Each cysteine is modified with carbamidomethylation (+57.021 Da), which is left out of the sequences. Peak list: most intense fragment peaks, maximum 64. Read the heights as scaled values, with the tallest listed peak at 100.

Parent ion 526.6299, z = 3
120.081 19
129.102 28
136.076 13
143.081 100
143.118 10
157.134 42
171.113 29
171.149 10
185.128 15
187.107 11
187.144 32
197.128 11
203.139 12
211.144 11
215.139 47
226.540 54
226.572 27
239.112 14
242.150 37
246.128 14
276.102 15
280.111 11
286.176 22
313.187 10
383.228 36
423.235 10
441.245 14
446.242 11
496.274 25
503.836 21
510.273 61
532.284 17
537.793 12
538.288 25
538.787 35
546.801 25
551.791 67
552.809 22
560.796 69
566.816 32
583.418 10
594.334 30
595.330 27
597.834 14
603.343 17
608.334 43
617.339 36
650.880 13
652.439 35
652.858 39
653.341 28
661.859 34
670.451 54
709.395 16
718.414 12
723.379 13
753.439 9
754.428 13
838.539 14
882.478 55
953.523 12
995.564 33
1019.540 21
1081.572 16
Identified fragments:
- 143.081: b2
- 185.128: y2-H2O
- 203.139: y2
- 242.150: int. ALG
- 286.176: y3-H2O
- 313.187: b4
- 423.235: y4-H2O
- 441.245: y4
- 532.284: y9-H2O++
- 597.834: y10++
- 652.858: y12-H2O++
- 661.859: y12++
- 709.395: y13-H2O++
- 953.523: y8
- 1081.572: y9
Best hit: AALGAIQNRLEHTIA 99%
Modifications: none
Formula: C68H116N22O21
Theoretical neutral mass: 1576.8685 Da
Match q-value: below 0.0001
From protein: Flagellin (Ferpe_1849, H9UEF6)
Protein's organism: Fervidobacterium pennivorans

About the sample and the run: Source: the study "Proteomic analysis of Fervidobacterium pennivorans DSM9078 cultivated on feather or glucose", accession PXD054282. Taxonomy: Fervidobacterium pennivorans DSM 9078. Sample details: strain: DSM 9078; genome: CP003260. The proteins had been digested by trypsin. The experiment used Orbitrap Exploris 480 as its mass spectrometer.